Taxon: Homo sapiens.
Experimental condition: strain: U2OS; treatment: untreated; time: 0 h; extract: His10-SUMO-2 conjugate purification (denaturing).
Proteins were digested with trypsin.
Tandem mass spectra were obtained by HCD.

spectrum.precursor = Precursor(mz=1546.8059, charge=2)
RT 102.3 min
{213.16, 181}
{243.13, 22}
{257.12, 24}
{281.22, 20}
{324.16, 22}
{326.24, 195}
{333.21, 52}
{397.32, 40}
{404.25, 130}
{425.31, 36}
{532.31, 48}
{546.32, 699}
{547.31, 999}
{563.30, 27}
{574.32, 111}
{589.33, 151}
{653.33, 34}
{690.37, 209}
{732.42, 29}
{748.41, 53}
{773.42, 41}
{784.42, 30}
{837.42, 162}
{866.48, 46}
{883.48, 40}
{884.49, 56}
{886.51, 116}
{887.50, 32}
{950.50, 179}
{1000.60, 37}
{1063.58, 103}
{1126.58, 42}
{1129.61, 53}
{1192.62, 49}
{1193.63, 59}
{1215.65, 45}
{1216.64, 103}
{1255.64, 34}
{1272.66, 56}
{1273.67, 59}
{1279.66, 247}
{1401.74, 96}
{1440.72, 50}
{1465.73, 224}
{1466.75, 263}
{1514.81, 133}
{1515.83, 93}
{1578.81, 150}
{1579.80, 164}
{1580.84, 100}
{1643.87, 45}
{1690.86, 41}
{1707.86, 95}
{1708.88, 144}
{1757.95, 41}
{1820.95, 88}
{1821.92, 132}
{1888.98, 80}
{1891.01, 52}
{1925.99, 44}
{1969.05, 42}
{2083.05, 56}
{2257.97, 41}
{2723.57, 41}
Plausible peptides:
* VLLVSDQQQNFLELWSEILM[Oxidation]TGGAASVK - 99%
Modifications: oxidation on M20 | Calculated monoisotopic mass: 3091.5900 Da | Precursor mass error: +2.3 ppm | Protein's organism: Homo sapiens | Order not shown by the fragments: V1-L2, S5-Q8, Q9-F11, G23-A24, S26-K28
Fragment assignments: y3 (333.21); y4 (404.25); y6 (532.31); y7 (589.33); y8 (690.37); y9 (837.42); y10 (950.50); y11 (1063.58); y12 (1192.62); y13 (1279.66); y14 (1465.73); y15 (1578.81); y16 (1707.86); y17 (1820.95); y26^2+ (1440.72); b2 (213.16); b3 (326.24); b4 (425.31); b8 (883.48); b11 (1272.66); b13 (1514.81); y13-64 (1215.65); y14-64 (1401.74); y16-64 (1643.87); y16-17 (1690.86); b11-17 (1255.64); a4 (397.32); internal-GGAA (257.12); y12 M+1 (1193.63); b11 M+1 (1273.67); y15 M+1 (1579.80)